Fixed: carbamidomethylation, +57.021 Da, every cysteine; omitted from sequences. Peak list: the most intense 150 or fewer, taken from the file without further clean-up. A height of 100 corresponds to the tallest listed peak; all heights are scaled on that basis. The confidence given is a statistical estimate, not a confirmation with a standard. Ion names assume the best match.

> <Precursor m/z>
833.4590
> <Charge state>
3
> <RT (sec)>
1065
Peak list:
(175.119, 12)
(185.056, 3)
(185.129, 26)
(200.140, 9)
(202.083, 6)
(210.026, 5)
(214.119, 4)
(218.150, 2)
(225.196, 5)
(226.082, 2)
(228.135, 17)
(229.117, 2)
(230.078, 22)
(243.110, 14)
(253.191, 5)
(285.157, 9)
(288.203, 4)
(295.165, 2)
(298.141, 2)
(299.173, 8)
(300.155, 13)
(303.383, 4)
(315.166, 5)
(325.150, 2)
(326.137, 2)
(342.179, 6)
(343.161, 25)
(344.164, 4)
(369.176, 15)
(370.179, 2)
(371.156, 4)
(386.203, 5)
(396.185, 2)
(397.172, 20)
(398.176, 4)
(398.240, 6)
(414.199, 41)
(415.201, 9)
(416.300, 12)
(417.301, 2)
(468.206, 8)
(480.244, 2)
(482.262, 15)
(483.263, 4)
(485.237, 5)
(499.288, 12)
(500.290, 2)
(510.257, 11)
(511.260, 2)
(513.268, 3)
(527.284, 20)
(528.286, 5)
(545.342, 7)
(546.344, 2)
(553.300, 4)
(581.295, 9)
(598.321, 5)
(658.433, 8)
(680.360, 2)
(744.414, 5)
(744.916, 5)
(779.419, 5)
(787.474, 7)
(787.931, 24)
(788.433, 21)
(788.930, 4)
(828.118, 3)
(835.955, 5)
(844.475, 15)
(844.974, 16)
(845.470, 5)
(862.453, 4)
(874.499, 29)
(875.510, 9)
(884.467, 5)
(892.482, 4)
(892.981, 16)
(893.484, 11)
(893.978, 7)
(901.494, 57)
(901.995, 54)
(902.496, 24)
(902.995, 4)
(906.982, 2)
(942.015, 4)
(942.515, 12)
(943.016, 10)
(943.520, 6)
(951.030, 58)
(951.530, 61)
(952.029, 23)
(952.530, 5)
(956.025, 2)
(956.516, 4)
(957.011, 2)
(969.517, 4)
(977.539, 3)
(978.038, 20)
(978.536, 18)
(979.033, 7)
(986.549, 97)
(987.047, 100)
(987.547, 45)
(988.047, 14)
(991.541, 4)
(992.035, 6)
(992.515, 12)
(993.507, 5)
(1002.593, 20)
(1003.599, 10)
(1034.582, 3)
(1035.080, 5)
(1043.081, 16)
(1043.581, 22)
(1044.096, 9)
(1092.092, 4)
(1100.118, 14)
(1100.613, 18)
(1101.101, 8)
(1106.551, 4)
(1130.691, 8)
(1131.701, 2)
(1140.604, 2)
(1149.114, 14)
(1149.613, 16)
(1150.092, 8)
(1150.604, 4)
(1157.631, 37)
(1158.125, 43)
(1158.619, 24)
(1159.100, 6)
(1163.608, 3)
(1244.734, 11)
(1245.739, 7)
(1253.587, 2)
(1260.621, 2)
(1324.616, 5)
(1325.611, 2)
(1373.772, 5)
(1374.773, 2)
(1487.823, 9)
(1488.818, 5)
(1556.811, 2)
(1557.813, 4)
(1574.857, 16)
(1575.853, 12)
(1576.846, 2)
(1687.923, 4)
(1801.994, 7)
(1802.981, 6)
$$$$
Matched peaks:
175.119	y1 +R
288.203	y2 +L
416.300	y3 +K
545.342	y4 +E
658.433	y5 +I
787.474	y6 +E
874.499	y7 +S
1002.593	y8 +K
1130.691	y9 +K
1244.734	y10 +N
1373.772	y11 +E
1487.823	y12 +N
744.414	y12 2+
1574.857	y13 +S
787.931	y13 2+
1687.923	y14 +L
844.475	y14 2+
1801.994	y15 +N
901.494	y15 2+
951.030	y16 2+ +V
986.549	y17 2+ +A
1043.081	y18 2+ +L
1100.118	y19 2+ +N
1157.631	y20 2+ +D
185.129	b2 +AI
300.155	b3 +D
414.199	b4 +N
527.284	b5 +L
598.321	b6 +A
200.140	y3-NH3 2+
1557.813	y13-NH3
779.419	y13-NH3 2+
835.955	y14-NH3 2+
892.482	y15-H2O 2+
892.981	y15-NH3 2+
942.015	y16-H2O 2+
942.515	y16-NH3 2+
977.539	y17-H2O 2+
978.038	y17-NH3 2+
1034.582	y18-NH3 2+
1149.114	y20-NH3 2+
396.185	b4-H2O
397.172	b4-NH3
510.257	b5-NH3
581.295	b6-NH3
680.360	b7-NH3
386.203	a4
499.288	a5
202.083	SN internal
214.119	VN internal
228.135	NL internal
229.117	ID internal
230.078	DN internal
285.157	AVN internal
299.173	NLA internal
315.166	NLS internal
343.161	IDN internal
398.240	NLAV internal
344.164	IDN internal iso1
398.176	b4-NH3 iso1
415.201	b4 iso1
417.301	y3 iso1
500.290	a5 iso1
511.260	b5-NH3 iso1
528.286	b5 iso1
546.344	y4 iso1
744.916	y12 2+ iso1
788.433	y13 2+ iso1
788.930	y13 2+ iso2
844.974	y14 2+ iso1
845.470	y14 2+ iso2
875.510	y7 iso1
893.484	y15-NH3 2+ iso1
893.978	y15-NH3 2+ iso2
901.995	y15 2+ iso1
902.496	y15 2+ iso2
902.995	y15 2+ iso3
943.016	y16-NH3 2+ iso1
943.520	y16-NH3 2+ iso2
951.530	y16 2+ iso1
952.029	y16 2+ iso2
952.530	y16 2+ iso3
978.536	y17-NH3 2+ iso1
979.033	y17-NH3 2+ iso2
987.047	y17 2+ iso1
987.547	y17 2+ iso2
988.047	y17 2+ iso3
1003.599	y8 iso1
1035.080	y18-NH3 2+ iso1
1043.581	y18 2+ iso1
1100.613	y19 2+ iso1
1131.701	y9 iso1
1149.613	y20-NH3 2+ iso1
1158.125	y20 2+ iso1
1158.619	y20 2+ iso2
1245.739	y10 iso1
1374.773	y11 iso1
1488.818	y12 iso1
1575.853	y13 iso1
1576.846	y13 iso2
Suggested sequence: AIDNLAVNLSNENKKSEIEKLR, probability 99%
Modifications: none; Chemical formula: C106H184N32O37; Precursor mass error: +2.1 ppm; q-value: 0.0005; Residues whose order the peaks leave open: A1-I2

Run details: The digestion used trypsin. MS/MS on Q Exactive HF, fragmentation by HCD.